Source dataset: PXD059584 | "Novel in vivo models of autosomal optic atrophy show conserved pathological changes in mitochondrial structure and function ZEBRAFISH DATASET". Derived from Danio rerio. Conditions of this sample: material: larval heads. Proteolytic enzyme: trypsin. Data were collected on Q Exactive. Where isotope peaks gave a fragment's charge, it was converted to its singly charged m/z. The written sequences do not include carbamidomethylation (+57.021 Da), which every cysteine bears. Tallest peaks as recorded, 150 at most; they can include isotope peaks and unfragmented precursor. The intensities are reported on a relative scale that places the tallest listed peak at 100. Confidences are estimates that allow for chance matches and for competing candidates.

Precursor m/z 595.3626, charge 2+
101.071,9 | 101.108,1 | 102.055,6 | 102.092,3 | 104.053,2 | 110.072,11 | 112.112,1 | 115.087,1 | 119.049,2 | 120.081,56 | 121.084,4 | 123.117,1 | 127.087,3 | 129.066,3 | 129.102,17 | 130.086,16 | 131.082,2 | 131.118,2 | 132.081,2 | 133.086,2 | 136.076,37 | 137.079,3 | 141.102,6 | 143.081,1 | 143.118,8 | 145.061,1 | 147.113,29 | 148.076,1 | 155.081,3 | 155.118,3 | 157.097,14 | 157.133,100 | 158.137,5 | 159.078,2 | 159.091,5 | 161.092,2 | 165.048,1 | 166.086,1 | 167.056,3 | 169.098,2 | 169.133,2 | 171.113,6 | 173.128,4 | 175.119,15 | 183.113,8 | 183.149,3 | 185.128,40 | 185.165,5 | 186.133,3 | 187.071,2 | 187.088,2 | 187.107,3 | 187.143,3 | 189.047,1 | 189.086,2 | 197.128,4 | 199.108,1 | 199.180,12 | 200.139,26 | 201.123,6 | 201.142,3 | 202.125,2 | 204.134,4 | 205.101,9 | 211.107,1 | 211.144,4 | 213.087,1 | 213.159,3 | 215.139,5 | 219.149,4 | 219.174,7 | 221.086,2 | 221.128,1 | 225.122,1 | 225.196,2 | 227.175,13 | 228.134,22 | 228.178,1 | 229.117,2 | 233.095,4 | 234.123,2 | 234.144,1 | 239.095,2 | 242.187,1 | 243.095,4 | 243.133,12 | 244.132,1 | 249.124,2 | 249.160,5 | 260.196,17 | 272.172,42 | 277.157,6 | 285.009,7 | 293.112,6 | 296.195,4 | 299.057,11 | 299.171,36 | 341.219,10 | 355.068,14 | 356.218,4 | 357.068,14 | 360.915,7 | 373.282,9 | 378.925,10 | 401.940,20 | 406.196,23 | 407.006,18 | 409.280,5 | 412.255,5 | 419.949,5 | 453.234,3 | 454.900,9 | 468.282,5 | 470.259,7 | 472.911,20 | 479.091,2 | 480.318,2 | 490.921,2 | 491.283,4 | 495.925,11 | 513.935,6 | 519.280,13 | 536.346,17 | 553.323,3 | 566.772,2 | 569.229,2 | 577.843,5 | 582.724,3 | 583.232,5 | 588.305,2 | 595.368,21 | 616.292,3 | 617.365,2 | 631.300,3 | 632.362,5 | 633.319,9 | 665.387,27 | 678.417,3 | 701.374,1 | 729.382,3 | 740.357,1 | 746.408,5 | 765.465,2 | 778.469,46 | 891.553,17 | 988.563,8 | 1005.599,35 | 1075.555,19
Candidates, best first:
#1 ALNLLEYLIK, probability 99%
Modifications: none | Formula: C57H96N12O15 | Precursor mass error: -1.0 ppm | Share of listed intensity explained: 43% | Bond coverage: 8 of 9 | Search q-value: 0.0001 | Source protein: Epsin-3 isoform X1 (epn3a, A0AC58J3P7) | Protein positions: 77-86 | Precursor neutral mass: 1188.711 Da | Order taken from the database: A1-L2
Fragment matches: 101.11 immonium K, 102.06 immonium E, 129.10 y(1)-H2O, 130.09 y(1)-NH3, 136.08 immonium Y, 137.08 immonium Y 13C, 147.11 y(1), 157.13 a(2), 158.14 a(2) 13C, 185.13 b(2), 186.13 b(2) 13C, 242.19 y(2)-H2O, 260.20 y(2), 299.17 b(3), 341.22 LNL internal, 356.22 LLE internal, 373.28 y(3), 406.20 LEY internal, 412.26 b(4), 470.26 NLLE internal, 519.28 LLEY internal, 536.35 y(4), 665.39 y(5), 778.47 y(6), 891.55 y(7), 988.56 y(8)-NH3, 1005.60 y(8)